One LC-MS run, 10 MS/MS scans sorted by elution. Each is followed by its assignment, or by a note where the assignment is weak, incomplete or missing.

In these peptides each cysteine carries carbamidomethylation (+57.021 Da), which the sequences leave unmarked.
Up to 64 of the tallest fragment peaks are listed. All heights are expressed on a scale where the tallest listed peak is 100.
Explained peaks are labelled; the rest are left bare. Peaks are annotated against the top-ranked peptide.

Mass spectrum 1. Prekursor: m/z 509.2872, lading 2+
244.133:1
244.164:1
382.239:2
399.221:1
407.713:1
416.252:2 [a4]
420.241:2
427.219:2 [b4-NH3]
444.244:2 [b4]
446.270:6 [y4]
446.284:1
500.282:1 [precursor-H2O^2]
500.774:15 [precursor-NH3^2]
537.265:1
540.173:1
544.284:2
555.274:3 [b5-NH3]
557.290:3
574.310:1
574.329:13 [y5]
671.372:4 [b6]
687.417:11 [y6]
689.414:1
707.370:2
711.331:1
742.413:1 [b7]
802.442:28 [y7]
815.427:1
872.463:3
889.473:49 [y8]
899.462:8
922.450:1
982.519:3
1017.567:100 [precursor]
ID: KSDLQVATR [99%]
Monoisotopic mass: 1016.5615 Da | Matched intensity: 86% | Bond coverage: 7 of 8

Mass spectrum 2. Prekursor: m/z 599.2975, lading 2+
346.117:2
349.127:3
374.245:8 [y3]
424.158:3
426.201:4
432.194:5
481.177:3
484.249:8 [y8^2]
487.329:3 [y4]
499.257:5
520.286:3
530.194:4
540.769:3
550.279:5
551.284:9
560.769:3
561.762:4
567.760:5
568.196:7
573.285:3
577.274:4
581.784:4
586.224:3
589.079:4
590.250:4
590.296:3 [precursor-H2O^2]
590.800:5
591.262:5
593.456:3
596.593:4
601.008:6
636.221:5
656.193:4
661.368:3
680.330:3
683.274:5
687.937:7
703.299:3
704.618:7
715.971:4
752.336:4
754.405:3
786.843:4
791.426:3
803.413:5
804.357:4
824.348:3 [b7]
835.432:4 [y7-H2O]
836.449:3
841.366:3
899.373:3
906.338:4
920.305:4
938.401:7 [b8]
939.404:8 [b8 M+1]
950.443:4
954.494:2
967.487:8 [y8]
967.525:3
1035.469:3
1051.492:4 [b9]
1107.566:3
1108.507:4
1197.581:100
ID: TENNDHINLK [55%]

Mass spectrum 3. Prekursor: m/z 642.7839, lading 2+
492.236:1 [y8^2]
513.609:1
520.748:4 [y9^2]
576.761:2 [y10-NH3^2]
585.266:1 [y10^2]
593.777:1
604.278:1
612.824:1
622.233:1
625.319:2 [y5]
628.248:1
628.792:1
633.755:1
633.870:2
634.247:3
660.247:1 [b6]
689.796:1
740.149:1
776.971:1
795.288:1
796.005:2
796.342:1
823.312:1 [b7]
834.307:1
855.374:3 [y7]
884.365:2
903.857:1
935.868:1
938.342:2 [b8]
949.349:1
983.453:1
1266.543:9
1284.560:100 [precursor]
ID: DEGKDDYDLSK [90%]
Monoisotopic mass: 1283.5517 Da | Matched intensity: 75% | Bond coverage: 7 of 10

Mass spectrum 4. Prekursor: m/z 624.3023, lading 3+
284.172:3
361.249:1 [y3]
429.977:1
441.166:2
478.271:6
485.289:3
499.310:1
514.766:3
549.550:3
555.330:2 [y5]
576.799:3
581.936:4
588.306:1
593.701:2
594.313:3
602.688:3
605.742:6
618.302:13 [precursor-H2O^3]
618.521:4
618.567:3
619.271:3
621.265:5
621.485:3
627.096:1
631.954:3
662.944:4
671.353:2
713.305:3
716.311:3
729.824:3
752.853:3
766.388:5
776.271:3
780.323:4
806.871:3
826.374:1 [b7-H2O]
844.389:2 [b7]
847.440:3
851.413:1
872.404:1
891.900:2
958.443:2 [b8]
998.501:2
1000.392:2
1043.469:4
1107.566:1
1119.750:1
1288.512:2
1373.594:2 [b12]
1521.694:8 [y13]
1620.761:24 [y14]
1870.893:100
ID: HLVYESDNDKDGHLTK [90%]
Monoisotopic mass: 1869.8857 Da | Matched intensity: 20% | Bond coverage: 7 of 15 | Source protein: EF-hand domain-containing protein (LOC110496239, A0A060YBS0)

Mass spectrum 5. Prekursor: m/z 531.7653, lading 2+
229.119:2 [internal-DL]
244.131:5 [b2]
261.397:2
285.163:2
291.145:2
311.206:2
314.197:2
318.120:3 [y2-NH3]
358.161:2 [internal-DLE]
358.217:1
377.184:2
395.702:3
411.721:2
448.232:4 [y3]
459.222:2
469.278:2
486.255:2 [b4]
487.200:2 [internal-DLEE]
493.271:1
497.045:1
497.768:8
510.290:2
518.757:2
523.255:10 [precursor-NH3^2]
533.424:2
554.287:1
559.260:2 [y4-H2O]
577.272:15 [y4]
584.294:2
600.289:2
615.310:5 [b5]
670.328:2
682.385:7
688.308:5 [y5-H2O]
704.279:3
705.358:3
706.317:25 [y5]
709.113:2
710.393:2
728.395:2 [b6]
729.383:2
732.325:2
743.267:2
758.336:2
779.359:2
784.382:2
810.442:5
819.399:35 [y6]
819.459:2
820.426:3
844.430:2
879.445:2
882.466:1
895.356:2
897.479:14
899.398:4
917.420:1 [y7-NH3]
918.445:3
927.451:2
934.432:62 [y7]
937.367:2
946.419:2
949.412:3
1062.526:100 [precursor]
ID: KDLEELCR [95%]
Monoisotopic mass: 1061.5175 Da | Matched intensity: 70% | Bond coverage: 6 of 7

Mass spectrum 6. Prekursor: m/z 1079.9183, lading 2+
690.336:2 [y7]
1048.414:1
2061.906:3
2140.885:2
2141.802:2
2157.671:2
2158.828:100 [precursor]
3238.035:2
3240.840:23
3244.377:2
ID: GCVDENECETM(ox)QGVCGAAR [60%]

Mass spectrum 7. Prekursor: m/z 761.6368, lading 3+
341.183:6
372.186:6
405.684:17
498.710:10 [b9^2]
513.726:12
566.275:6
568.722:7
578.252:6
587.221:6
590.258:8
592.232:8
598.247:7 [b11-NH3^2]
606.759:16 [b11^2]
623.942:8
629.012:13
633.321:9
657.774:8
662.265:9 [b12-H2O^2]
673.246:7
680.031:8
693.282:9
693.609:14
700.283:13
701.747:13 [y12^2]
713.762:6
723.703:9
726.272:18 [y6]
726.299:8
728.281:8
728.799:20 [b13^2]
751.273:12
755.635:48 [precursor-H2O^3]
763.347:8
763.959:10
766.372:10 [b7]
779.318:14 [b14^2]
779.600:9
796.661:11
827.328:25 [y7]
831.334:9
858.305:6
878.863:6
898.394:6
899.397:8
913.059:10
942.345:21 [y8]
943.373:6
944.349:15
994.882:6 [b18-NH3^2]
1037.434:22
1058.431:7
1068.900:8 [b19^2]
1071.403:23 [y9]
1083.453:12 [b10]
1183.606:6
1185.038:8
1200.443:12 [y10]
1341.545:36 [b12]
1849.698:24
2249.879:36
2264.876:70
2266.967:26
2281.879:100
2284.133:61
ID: DAPKPQEDDSEEDTDDSMMK [90%]
Monoisotopic mass: 2281.8839 Da | Matched intensity: 31% | Bond coverage: 9 of 19

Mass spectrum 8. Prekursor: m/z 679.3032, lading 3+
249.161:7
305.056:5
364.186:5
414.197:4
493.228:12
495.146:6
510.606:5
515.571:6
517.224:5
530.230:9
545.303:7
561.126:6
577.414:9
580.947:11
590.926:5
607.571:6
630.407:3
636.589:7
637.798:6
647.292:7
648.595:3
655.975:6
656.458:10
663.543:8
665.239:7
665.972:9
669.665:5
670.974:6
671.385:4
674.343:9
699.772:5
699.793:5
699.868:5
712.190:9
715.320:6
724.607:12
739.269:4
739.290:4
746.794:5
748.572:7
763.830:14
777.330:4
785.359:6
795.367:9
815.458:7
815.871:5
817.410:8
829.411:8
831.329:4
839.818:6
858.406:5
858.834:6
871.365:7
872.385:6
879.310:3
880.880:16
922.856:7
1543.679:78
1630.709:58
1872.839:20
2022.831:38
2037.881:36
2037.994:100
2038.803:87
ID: none found

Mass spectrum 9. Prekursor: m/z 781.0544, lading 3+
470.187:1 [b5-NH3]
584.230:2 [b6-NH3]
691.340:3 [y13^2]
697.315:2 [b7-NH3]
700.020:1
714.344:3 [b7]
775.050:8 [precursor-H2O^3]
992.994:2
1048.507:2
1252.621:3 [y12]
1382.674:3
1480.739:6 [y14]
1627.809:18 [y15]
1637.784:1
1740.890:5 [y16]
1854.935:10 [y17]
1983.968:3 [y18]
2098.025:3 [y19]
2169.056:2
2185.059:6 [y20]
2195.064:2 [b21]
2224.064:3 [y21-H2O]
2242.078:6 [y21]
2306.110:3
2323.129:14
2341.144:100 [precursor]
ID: VGSNENIFVESQDHTGGPLNVK [99%]
Monoisotopic mass: 2340.1346 Da | Matched intensity: 87% | Bond coverage: 11 of 21

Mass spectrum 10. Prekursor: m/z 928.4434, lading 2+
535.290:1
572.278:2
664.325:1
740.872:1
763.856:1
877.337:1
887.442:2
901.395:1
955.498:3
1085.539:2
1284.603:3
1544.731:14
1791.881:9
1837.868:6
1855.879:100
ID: no peptide assigned

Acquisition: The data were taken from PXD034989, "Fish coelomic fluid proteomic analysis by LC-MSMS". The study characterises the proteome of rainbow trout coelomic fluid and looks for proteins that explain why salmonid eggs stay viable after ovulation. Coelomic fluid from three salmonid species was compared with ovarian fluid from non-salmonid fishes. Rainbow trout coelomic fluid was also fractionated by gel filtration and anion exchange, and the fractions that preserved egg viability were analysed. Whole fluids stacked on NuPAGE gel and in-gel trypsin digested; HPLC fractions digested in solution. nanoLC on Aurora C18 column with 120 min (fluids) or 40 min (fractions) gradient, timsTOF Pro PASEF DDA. Peptides were produced with trypsin as the protease. MS used: timsTOF Pro.